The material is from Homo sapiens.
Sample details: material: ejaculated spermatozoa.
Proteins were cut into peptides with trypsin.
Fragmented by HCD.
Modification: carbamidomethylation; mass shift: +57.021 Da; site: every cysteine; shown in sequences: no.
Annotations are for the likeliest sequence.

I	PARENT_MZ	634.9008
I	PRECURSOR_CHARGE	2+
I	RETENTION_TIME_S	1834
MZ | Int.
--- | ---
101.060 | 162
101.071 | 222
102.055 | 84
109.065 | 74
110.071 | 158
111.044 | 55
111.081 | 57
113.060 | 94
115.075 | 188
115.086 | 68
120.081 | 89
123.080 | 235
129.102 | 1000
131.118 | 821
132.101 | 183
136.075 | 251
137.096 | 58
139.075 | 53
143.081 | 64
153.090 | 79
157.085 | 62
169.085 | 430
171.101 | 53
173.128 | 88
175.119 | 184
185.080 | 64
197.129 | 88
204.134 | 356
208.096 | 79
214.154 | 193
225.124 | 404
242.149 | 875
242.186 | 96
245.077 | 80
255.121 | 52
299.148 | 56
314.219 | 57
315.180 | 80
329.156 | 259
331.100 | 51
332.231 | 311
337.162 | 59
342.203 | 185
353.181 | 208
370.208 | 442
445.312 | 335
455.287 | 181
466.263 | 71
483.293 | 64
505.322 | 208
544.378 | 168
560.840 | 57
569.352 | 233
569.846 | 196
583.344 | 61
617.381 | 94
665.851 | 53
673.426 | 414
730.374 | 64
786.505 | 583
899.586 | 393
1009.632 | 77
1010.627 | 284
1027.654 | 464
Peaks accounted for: imm. Q at 101.071, imm. E at 102.055, y1-H2O+ at 129.102, y2+ at 204.134, a2+ at 214.154, b2-NH3+ at 225.124, b2+ at 242.149, internal LK at 242.186, y3-H2O+ at 314.219, y3+ at 332.231, internal IEV at 342.203, b3-NH3+ at 353.181, b3+ at 370.208, y4+ at 445.312, internal LIEV at 455.287, b4-NH3+ at 466.263, b4+ at 483.293, y9-H2O++ at 505.322, y5+ at 544.378, y10-H2O++ at 569.352, y10-NH3++ at 569.846, y6+ at 673.426, y7+ at 786.505, y8+ at 899.586, y9-H2O+ at 1009.632, y9-NH3+ at 1010.627, y9+ at 1027.654
Proposed peptide: LQQLIEVLKGK
Assignment confidence: high, 99%
Mods: none
Calculated mass: 1267.7864 Da
Error: +0.5 ppm
Explained intensity: 63%
Cleavages seen: 8 of 10
Protein match: Acrosin (ACR, P10323)
Protein positions: 388-398
Protein's organism: Homo sapiens
Order not fixed by the main ion series: L1-Q2, G10-K11